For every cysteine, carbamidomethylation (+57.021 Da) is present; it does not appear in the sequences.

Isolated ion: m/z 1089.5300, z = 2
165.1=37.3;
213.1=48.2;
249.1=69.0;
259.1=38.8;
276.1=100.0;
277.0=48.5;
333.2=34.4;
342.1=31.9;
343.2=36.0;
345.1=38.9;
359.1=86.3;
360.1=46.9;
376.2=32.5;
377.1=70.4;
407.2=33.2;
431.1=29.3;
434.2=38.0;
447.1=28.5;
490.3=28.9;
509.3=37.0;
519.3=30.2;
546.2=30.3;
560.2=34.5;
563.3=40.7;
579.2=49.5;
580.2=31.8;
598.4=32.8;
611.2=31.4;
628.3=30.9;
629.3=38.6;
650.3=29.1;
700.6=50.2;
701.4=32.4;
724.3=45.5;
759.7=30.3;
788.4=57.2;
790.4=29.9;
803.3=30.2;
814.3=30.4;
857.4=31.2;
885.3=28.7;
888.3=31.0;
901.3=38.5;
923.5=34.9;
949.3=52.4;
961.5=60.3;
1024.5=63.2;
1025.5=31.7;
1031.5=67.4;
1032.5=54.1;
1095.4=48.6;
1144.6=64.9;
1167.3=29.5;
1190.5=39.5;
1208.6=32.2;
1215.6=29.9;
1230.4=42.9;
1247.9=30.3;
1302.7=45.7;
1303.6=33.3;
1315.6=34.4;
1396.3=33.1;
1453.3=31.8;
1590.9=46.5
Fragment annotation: 407.2 -> y3, 579.2 -> y5, 1024.5 -> y10, 1095.4 -> y11, 1208.6 -> y12, 276.1 -> b2, 377.1 -> b3, 790.4 -> y16-H2O 2+, 359.1 -> b3-H2O, 1025.5 -> y10 isotope
Proposed peptide: FQTFGCASAIASSSALTAM[Oxidation]LK
Probability: 90%
Modified residues: oxidation on M19
Formula: C94H152N24O31S2
Calculated monoisotopic mass: 2177.0497 Da
Explained intensity: 21%
Cleavages seen: 7 of 20
Precursor neutral mass: 2177.045 Da
Order taken from the database: F1-Q2, F4-A9, S12-L16, T17-A18, M19-K21

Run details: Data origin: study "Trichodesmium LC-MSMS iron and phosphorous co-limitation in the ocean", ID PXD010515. The sample is from Trichodesmium erythraeum IMS101. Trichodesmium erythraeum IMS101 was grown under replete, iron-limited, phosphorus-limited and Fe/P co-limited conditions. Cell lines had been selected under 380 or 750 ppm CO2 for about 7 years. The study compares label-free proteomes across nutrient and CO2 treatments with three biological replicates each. The digesting enzyme was trypsin. Which instrument? Orbitrap Fusion. Fragments were measured at unit resolution, so match them within 0.5 m/z.